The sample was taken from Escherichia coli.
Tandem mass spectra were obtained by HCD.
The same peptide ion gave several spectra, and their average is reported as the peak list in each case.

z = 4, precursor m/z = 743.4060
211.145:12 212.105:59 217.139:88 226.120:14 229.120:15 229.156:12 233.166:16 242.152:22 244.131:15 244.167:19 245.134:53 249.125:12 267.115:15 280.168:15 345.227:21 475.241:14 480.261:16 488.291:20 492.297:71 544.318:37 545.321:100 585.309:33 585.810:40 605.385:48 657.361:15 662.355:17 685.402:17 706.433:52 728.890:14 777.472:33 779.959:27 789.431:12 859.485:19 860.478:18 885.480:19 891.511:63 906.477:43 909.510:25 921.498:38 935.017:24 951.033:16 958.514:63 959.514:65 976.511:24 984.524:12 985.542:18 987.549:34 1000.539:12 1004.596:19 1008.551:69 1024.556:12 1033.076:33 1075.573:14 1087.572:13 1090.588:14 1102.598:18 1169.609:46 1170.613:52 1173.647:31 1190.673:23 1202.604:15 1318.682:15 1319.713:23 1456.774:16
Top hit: LMFTIGKDPVVANKHEWLNATLFAVR
How sure: very strong, 99%
Mods: none | Elemental formula: C138H216N36O35S | Bonds covered: 16 of 25 | Protein match: Glycogen phosphorylase (glgP, P0AC86) | Position in protein: 25-50 | Species: Escherichia coli
Peak labels:
- y3, 345.23
- y4, 492.30
- y5, 605.39
- y6, 706.43
- y7, 777.47
- y8, 891.51
- y9, 1004.60
- y10, 1190.67
- y11, 1319.71
- y12, 1456.77
- y12^2, 728.89
- y15^2, 885.48
- y16^2, 935.02
- y18^2, 1033.08
- y19^2, 1090.59
- y23^3, 860.48
- y24^3, 909.51
- b2, 245.13
- b8, 906.48
- b10, 1102.60
- b21^3, 789.43
- y9-17, 987.55
- y10-17, 1173.65
- y18-17^2, 1024.56
- b4-18, 475.24
- b9-18, 985.54
- a2, 217.14
- int KD, 244.13
- int FT, 249.13
- int HE, 267.12